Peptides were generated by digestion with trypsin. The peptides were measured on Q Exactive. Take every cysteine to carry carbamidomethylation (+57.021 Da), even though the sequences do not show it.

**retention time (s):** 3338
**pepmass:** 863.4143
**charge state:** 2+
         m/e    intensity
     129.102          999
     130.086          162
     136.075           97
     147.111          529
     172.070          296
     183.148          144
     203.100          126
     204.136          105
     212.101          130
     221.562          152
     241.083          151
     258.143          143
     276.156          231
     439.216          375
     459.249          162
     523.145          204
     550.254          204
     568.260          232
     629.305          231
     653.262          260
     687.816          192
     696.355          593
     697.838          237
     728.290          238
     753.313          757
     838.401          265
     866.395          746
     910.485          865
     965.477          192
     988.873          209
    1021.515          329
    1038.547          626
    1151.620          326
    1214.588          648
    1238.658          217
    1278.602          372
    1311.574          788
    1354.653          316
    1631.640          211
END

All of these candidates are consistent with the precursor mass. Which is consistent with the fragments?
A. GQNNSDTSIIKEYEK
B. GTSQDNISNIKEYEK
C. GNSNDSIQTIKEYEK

Answer: C
Count the b and y ions that match: 5 for A, 5 for B and 10 for C.

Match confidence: 99%
Ions assigned: 129.102 y1-H2O+; 130.086 y1-NH3+; 136.075 imm Y; 147.111 y1+; 172.070 b2+; 258.143 y2-H2O+; 276.156 y2+; 439.216 y3+; 550.254 y4-H2O+; 568.260 y4+; 696.355 y5+; 910.485 y7+; 1021.515 y8-NH3+; 1038.547 y8+; 1151.620 y9+; 1238.658 y10+